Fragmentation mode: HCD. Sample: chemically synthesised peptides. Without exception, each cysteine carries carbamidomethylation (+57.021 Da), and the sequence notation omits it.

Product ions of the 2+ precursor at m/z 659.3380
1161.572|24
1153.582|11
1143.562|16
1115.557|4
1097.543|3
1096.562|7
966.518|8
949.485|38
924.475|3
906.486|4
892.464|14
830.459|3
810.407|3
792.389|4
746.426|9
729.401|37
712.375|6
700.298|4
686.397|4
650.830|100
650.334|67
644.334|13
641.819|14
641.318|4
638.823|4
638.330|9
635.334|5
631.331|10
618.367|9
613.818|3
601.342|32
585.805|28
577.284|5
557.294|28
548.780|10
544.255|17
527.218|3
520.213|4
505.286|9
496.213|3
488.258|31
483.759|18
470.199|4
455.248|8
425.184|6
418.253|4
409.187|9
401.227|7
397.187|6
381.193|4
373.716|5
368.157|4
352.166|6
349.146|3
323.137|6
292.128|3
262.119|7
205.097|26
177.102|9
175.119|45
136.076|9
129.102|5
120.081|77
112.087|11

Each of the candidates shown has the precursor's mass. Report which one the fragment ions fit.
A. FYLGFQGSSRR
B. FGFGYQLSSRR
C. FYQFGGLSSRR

Candidate B: FGFGYQLSSRR. Ion types: b and y; matched: 5 for A, 15 for B and 7 for C.

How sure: 99%
What each peak is:
parent-NH3^2	650.830
Imm-F	120.081
parent-H2O^2	650.334
y1	175.119
y8-NH3	949.485
y6-NH3	729.401
y5-NH3	601.342
y4-NH3	488.258
y9^2	557.294
y10^2	585.805
b2	205.097
y8^2	483.759
b10	1143.562
y7-NH3	892.464
Imm-R-NH3	112.087
y10-NH3	1153.582
y9-NH3^2	548.780
y6	746.426
a2	177.102
b4	409.187
y4	505.286
y5	618.367
Imm-Y	136.076
y8	966.518
y7^2	455.248
GFG internal	262.119
y3-NH3	401.227
y9-NH3	1096.562
b3	352.166
GFGY internal	425.184
y6^2	373.716
a4	381.193
y3	418.253
a10	1115.557
YQ internal	292.128